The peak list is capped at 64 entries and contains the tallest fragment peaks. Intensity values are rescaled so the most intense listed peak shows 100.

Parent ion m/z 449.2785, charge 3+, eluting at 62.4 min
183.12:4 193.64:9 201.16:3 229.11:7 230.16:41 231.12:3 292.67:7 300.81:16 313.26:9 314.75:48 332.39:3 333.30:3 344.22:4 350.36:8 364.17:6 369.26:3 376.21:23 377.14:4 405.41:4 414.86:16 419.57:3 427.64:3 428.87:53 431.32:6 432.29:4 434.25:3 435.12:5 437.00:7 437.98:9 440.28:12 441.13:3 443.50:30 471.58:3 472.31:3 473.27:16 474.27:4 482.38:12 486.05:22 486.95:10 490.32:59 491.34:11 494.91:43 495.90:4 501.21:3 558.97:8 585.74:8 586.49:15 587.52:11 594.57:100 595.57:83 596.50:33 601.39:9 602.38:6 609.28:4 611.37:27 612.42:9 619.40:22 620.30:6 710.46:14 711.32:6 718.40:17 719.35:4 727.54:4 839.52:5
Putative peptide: [TMT6plex]-RIEVENK[TMT6plex]
Confidence in the match: 99%
Close rivals: none
PTMs: a TMT 6/10/11-plex tag on the N-terminus and a TMT 6/10/11-plex tag on K7
Calculated mass: 1344.8131 Da
Share of listed intensity explained: 41%
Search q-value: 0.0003
Taxon: Homo sapiens
Residues whose order the peaks leave open: I2-E3
Peaks accounted for: 376.21 -> y1; 490.32 -> y2; 619.40 -> y3; 718.40 -> y4; 193.64 -> b1^2; 314.75 -> b3^2; 727.54 -> b4; 428.87 -> b5^2; 486.05 -> b6^2; 473.27 -> y2-17; 601.39 -> y3-18; 482.38 -> b2-17; 611.37 -> b3-17; 443.50 -> precursor-18^3; 377.14 -> y1 M+1; 474.27 -> y2-17 M+1; 491.34 -> y2 M+1; 612.42 -> b3-17 M+1; 620.30 -> y3 M+1; 719.35 -> y4 M+1

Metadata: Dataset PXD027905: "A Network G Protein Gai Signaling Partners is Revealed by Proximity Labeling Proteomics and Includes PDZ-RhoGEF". Biological source: Homo sapiens. Peptides were generated by digestion with trypsin. The mass spectrometer used was Orbitrap Fusion, with CID as the fragmentation method. Fragment m/z values are accurate only to about 0.5.